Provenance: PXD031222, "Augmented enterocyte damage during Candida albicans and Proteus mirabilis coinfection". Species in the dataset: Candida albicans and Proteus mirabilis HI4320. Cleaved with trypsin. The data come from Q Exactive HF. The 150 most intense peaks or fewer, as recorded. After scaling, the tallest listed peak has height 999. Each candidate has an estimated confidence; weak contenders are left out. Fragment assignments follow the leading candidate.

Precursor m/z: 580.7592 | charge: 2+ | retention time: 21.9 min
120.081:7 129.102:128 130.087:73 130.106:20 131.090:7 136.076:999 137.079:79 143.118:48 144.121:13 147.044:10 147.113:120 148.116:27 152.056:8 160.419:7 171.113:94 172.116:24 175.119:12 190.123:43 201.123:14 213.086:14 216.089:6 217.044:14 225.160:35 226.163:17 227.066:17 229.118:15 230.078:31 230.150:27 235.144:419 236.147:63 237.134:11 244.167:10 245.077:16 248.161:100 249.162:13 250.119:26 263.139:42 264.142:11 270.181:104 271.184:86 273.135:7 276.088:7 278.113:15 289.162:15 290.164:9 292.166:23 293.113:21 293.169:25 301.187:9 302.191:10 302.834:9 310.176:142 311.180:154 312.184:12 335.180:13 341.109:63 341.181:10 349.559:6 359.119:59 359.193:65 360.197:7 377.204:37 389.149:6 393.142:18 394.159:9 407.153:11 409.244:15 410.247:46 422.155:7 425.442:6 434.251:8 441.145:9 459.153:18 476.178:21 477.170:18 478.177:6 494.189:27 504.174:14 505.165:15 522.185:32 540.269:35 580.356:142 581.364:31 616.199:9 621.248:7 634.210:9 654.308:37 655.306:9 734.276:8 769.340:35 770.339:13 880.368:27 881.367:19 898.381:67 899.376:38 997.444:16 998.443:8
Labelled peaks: y1+ = 147.11, y2+ = 248.16, y3+ = 377.20, y4+ = 540.27, y5+ = 654.31, y6+ = 769.34, y7+ = 898.38, y8+ = 997.44, b2+ = 263.14, b5+ = 621.25, y1-H2O+ = 129.10, y1-NH3+ = 130.09, y2-H2O+ = 230.15, y3-H2O+ = 359.19, y7-H2O+ = 880.37, a2+ = 235.14, int(VE-CO) = 201.12, int(ED-H2O) = 227.07, int(VE) = 229.12, int(DN) = 230.08, int(ED) = 245.08, int(NY-CO) = 250.12, int(NY) = 278.11, int(YE) = 293.11, int(EDN-H2O) = 341.11, int(EDN) = 359.12, int(DNY) = 393.14, int(YET) = 394.16, int(EDNY) = 522.19, imm(Y) = 136.08, y1-H2O+ iso1 = 130.11, y1-NH3+ iso1 = 131.09, imm(Y) iso1 = 137.08, y1+ iso1 = 148.12, a2+ iso1 = 236.15, y2+ iso1 = 249.16, b2+ iso1 = 264.14, y3-H2O+ iso1 = 360.20, y5+ iso1 = 655.31, y6+ iso1 = 770.34, y7-H2O+ iso1 = 881.37, y8+ iso1 = 998.44
Best hit: YVEDNYETK - 99%
Calculated monoisotopic mass: 1159.5033 Da | Mass error: +0.4 ppm | Intensity explained: 66% | Bonds covered: 8 of 8 | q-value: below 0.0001 | Protein's organism: Proteus mirabilis | Residues whose order the peaks leave open: none